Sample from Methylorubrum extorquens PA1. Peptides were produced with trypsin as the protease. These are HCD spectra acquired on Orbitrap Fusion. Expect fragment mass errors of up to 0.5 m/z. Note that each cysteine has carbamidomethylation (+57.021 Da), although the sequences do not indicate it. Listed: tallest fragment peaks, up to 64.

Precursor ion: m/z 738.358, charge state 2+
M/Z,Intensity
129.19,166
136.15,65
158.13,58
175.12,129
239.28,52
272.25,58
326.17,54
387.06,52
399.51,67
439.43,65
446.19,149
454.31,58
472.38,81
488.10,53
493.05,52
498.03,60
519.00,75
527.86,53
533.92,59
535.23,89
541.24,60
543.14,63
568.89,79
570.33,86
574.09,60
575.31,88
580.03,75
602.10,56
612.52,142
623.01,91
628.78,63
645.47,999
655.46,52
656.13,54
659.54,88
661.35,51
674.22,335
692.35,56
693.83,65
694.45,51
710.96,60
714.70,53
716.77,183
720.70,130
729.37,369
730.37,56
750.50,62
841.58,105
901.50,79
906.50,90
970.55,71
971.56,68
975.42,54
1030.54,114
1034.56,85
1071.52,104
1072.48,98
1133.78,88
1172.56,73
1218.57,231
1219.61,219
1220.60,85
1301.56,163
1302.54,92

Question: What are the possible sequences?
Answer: ADRVQTTEEAAER
Certainty: firm, 99%

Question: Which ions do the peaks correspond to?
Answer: {"y(1)+": 175.12, "y(4)+": 446.19, "y(5)+": 575.31, "y(8)+": 906.50, "y(9)+": 1034.56, "y(10)+": 1133.78, "y(11)++": 645.47, "b(5)+": 570.33, "b(8)+": 901.50, "b(9)+": 1030.54, "b(11)+": 1172.56, "b(12)+": 1301.56, "y(1)-NH3+": 158.13, "b(3)-NH3+": 326.17, "prec-H2O++": 729.37, "b(12)+ iso1": 1302.54}

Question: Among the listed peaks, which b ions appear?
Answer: b5, b8, b9, b11 and b12.

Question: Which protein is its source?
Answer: DUF1508 domain-containing protein (BK022_15025, A0A1S1P5Y1), residues 37 to 49.

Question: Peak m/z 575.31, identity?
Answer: m/z 575.31 is assigned as y(5)+, that is, the last 5 residues (EAAER), charge 1+.

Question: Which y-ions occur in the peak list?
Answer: y1, y4, y5, y8, y9, y10 and y11.